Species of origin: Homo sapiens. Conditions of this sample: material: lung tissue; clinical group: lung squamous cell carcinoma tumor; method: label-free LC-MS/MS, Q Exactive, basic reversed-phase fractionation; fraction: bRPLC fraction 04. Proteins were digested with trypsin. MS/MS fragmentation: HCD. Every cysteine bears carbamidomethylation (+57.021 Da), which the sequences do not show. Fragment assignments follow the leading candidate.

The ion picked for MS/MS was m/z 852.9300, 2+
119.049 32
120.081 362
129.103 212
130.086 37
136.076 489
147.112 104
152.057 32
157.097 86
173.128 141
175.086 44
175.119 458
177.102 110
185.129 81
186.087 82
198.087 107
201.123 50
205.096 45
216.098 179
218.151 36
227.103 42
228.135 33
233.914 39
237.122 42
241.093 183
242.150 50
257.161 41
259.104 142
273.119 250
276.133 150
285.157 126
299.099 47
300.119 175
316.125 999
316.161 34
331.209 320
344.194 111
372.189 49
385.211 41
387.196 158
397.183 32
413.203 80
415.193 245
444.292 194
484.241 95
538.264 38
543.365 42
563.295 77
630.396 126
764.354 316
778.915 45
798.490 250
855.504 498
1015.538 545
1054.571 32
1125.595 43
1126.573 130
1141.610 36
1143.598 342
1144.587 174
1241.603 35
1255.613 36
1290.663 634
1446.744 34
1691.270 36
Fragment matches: imm(F) at 120.08; internal GV-28 at 129.10; internal GV at 157.10; y1 at 175.12; internal QG at 186.09; b2-18 at 241.09; y2-17 at 257.16; b2 at 259.10; internal FQ at 276.13; internal QGV at 285.16; b3-17 at 299.10; b3 at 316.13; y3 at 331.21; a4 at 387.20; b4-18 at 397.18; b4 at 415.19; y4 at 444.29; y5 at 543.37; y11-18^2+ at 563.30; y6 at 630.40; y8 at 798.49; y9 at 855.50; y10 at 1015.54; y11-18 at 1125.60; y11-17 at 1126.57; y11 at 1143.60; y12 at 1290.66; y14 at 1446.74
Ranked matches: {"[Carbamyl]-SQGVFQCGPASVIGVR": 0.99}
Chemical formula: C72H117N23O23S
Mass error: +2.4 ppm
Bonds covered: 12 of 15
Protein's organism: Homo sapiens
Observed mass: 1703.845 Da
Residues whose order the peaks leave open: S1-Q2, P9-A10, G14-V15